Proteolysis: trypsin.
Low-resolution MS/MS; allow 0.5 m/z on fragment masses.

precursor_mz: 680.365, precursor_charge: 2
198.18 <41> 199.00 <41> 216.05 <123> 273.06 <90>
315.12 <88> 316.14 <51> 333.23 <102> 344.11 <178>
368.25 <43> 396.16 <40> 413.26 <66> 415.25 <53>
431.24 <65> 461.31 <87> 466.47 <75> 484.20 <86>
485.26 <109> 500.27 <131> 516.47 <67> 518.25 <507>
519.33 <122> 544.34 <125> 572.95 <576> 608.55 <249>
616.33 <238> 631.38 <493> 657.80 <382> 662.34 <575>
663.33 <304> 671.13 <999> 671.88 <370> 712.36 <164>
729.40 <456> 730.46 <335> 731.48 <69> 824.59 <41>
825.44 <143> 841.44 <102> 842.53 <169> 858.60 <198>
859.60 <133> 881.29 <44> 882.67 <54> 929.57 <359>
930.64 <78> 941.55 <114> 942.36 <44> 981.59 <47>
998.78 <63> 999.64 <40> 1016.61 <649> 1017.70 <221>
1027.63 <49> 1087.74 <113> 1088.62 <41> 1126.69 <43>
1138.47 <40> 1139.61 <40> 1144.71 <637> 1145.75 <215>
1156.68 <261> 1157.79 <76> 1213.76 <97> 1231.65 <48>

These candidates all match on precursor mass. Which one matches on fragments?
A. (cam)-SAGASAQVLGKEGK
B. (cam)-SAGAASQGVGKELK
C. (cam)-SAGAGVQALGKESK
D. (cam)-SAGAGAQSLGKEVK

Answer: A
The number of matched b and y ions is 22 for A, 13 for B, 13 for C and 10 for D.

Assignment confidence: fairly confident
Ions assigned: 671.13 = parent-H2O++ | 1016.61 = y10 | 1144.71 = y12 | 572.95 = y12++ | 518.25 = y5 | 631.38 = y6 | 729.40 = b8 | 929.57 = y9 | 730.46 = y7 | 1156.68 = b12 | 608.55 = y13++ | 1017.70 = y10 iso1 | 1145.75 = y12 iso1 | 858.60 = y8 | 344.11 = b4 | 842.53 = b9 | 712.36 = b8-NH3 | 825.44 = b9-NH3 | 859.60 = y8 iso1 | 500.27 = y5-H2O | 544.34 = y11++ | 216.05 = b2 | 519.33 = y5 iso1 | 1087.74 = y11 | 485.26 = b6-NH3 | 333.23 = y3 | 841.44 = y8-NH3 | 1213.76 = b13 | 273.06 = b3 | 315.12 = y3-H2O | 461.31 = y4 | 484.20 = b6-H2O | 930.64 = y9 iso1 | 1157.79 = b12 iso1 | 731.48 = y7 iso1 | 413.26 = b5-H2O | 431.24 = b5 | 1027.63 = b11 | 1126.69 = y12-H2O | 198.18 = b2-H2O | 824.59 = b9-H2O | 1088.62 = y11 iso1 | 1138.47 = b12-H2O